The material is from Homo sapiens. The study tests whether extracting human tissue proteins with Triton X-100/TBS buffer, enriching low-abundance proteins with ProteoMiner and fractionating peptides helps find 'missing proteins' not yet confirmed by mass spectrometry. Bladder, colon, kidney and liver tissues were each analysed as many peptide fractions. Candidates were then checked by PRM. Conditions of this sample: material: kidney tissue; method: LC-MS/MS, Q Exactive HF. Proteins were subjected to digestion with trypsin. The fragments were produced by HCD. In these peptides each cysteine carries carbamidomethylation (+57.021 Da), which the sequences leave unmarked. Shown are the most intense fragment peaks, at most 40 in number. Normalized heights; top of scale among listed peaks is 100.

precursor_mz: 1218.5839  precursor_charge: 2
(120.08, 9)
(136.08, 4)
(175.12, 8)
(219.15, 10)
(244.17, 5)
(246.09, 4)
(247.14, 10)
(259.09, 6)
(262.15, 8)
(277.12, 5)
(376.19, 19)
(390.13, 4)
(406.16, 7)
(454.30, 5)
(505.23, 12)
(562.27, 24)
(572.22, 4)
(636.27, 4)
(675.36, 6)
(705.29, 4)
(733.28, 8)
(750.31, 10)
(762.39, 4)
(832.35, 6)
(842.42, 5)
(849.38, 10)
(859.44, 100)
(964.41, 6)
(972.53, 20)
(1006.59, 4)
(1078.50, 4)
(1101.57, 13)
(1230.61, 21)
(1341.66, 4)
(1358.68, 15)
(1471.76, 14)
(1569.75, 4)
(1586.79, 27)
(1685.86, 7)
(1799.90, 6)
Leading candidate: VFEEMNVDLQEELPSLWNSR picked at isotope +1
Match probability: 90%
Monoisotopic mass: 2434.1475 Da | Intensity explained: 89% | Cleavages seen: 16 of 19 | Protein: Myc box-dependent-interacting protein 1 (BIN1, O00499) | Protein positions: 215-234 | Species: Homo sapiens | Residues whose order the peaks leave open: V1-F2, W17-N18
Peak identities:
(120.08, 9) "imm. F"
(136.08, 4) "n/a"
(175.12, 8) "y1"
(219.15, 10) "a2"
(244.17, 5) "n/a"
(246.09, 4) "internal-MN"
(247.14, 10) "b2"
(259.09, 6) "internal-EE"
(262.15, 8) "y2"
(277.12, 5) "internal-FE"
(376.19, 19) "n/a"
(390.13, 4) "internal-EEM"
(406.16, 7) "internal-FEE"
(454.30, 5) "n/a"
(505.23, 12) "b4"
(562.27, 24) "y4"
(572.22, 4) "n/a"
(636.27, 4) "b5"
(675.36, 6) "y5"
(705.29, 4) "n/a"
(733.28, 8) "b6-NH3"
(750.31, 10) "b6"
(762.39, 4) "y6"
(832.35, 6) "b7-NH3"
(842.42, 5) "y7-NH3"
(849.38, 10) "b7"
(859.44, 100) "y7"
(964.41, 6) "b8"
(972.53, 20) "y8"
(1006.59, 4) "n/a"
(1078.50, 4) "n/a"
(1101.57, 13) "y9"
(1230.61, 21) "y10"
(1341.66, 4) "y11-NH3"
(1358.68, 15) "y11"
(1471.76, 14) "y12"
(1569.75, 4) "y13-NH3"
(1586.79, 27) "y13"
(1685.86, 7) "y14"
(1799.90, 6) "y15"